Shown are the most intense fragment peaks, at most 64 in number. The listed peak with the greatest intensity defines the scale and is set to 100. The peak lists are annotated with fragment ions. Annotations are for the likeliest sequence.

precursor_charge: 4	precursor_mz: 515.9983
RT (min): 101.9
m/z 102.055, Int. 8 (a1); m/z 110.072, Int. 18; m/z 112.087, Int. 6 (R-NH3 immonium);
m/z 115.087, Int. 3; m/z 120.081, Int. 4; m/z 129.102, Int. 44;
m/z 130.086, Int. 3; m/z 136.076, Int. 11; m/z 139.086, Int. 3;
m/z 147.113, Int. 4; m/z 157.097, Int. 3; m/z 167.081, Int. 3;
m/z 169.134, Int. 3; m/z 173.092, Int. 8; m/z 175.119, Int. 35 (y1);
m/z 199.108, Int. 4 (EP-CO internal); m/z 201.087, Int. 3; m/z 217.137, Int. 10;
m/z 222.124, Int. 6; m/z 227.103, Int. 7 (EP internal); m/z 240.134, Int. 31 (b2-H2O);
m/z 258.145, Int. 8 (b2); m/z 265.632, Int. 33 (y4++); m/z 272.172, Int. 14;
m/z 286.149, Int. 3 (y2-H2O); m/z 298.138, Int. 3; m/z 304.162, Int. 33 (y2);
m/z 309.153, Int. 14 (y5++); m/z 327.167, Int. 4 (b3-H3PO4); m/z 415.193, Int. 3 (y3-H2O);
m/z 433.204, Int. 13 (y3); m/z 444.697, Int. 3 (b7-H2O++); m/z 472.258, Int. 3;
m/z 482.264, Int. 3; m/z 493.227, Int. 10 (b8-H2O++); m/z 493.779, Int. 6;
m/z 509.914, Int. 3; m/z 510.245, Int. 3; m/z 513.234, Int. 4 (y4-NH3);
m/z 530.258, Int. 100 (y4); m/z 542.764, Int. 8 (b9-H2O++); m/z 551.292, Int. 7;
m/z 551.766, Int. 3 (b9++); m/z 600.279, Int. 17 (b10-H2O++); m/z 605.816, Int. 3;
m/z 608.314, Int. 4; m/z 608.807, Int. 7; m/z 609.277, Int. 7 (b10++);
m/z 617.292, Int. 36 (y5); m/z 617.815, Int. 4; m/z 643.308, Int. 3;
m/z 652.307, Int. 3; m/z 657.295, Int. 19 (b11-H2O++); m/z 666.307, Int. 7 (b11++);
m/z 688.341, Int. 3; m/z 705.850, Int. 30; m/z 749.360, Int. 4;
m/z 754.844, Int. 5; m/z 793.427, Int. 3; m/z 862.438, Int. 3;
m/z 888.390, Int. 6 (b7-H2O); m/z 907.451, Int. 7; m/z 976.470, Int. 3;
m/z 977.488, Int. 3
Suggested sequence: EKS(ph)PVREPVDNLSPEER (secure, 99%)
Mods: phosphorylation on S3 | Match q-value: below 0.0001 | Protein: Probable RNA-binding protein 23 (RBM23, Q86U06) | Protein's organism: Homo sapiens

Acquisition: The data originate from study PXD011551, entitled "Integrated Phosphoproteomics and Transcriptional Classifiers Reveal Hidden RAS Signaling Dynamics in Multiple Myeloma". Source organism: Homo sapiens. Proteolysis: trypsin. The instrument in this experiment was Q Exactive Plus; ions were fragmented by HCD.